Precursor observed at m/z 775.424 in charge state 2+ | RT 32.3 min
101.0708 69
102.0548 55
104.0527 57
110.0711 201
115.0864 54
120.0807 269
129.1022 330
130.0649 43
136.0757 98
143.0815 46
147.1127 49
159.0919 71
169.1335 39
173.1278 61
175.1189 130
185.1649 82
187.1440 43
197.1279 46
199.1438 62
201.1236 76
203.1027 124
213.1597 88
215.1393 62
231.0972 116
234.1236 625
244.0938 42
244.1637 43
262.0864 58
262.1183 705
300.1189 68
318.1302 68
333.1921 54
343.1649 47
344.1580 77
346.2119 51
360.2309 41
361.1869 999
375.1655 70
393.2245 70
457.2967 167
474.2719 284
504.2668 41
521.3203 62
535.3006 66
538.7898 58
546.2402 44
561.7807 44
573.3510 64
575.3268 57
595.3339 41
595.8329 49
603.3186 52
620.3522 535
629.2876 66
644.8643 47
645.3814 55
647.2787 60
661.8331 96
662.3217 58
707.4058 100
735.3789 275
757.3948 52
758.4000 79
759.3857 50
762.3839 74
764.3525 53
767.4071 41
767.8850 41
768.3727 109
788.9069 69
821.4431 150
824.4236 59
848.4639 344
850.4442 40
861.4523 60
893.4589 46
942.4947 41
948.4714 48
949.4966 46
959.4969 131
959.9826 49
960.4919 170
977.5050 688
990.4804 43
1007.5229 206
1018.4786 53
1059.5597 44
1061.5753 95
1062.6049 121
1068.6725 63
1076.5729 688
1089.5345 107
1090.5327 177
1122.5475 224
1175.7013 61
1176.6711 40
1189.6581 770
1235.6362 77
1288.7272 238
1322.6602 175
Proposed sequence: NFVLVELDYPRGK
P(correct): 0.99
Modifications: none | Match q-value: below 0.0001 | Species: Akkermansia muciniphila | Measured neutral mass: 1548.833 Da
Peak assignments: 147.1127 -> y1 +K | 620.3522 -> y5 | 735.3789 -> y6 +D | 848.4639 -> y7 +L | 977.5050 -> y8 +E | 1076.5729 -> y9 +V | 538.7898 -> y9 2+ | 1189.6581 -> y10 +L | 595.3339 -> y10 2+ | 1288.7272 -> y11 +V | 644.8643 -> y11 2+ | 262.1183 -> b2 +NF | 361.1869 -> b3 +V | 474.2719 -> b4 +L | 129.1022 -> y1-H2O | 959.4969 -> y8-H2O | 344.1580 -> b3-NH3 | 234.1236 -> a2 | 333.1921 -> a3 | 185.1649 -> internal VL-CO | 213.1597 -> internal VL | 360.2309 -> internal FVL | 102.0548 -> immonium E | 120.0807 -> immonium F | 136.0757 -> immonium Y | 595.8329 -> y10 2+ iso1

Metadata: The sample material stems from Akkermansia muciniphila ATCC BAA-835. Experimental condition: strain: MucT (ATCC BAA-835); material: cells; medium: basal medium; treatment: vehicle control; time: 21 h. Enzyme: trypsin. The instrument in this experiment was Orbitrap Exploris 480; ions were fragmented by HCD.